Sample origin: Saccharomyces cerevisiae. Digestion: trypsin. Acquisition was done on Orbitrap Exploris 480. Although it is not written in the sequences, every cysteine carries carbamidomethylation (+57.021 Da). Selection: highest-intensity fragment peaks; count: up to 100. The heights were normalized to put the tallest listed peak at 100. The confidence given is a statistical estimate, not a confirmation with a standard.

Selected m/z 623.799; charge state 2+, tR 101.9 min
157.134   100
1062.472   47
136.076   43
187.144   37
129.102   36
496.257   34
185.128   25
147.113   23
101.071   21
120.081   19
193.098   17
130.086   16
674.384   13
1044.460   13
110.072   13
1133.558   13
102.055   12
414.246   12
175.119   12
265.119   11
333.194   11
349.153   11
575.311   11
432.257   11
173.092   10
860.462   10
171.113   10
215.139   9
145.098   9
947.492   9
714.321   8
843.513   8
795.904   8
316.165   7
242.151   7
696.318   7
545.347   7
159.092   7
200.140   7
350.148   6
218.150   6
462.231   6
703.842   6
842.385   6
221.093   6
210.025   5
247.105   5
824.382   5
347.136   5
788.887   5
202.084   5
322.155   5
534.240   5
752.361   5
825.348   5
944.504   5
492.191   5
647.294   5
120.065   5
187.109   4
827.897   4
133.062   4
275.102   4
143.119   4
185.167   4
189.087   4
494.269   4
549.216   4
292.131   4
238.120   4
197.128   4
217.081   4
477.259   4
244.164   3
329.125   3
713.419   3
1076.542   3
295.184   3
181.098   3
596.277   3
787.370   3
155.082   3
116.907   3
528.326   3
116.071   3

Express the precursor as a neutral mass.
By the relation M = (m/z − 1.00728) × 2, M is 1245.583 Da.

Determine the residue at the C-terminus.
That is lysine (K).

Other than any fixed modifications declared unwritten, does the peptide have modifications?
Yes. On the peptide: dioxidation on W6.

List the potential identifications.
AIGYQW[+31.9898]YWK (confidence 0.90)

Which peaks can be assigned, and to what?
m/z 157.13: a2
m/z 1062.47: y7
m/z 136.08: Y immonium
m/z 129.10: y1-H2O
m/z 496.26: y3
m/z 185.13: b2
m/z 147.11: y1
m/z 101.07: Q immonium
m/z 130.09: y1-NH3
m/z 333.19: y2
m/z 349.15: y4-NH3(2+)
m/z 714.32: y4
m/z 316.17: y2-NH3
m/z 242.15: b3
m/z 696.32: y4-H2O
m/z 159.09: W immonium
m/z 842.39: y5

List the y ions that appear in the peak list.
y1, y2, y3, y4, y5 and y7.

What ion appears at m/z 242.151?
The peak at m/z 242.151 is b3: the first 3 residues (AIG), charge 1+.

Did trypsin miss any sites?
No missed sites.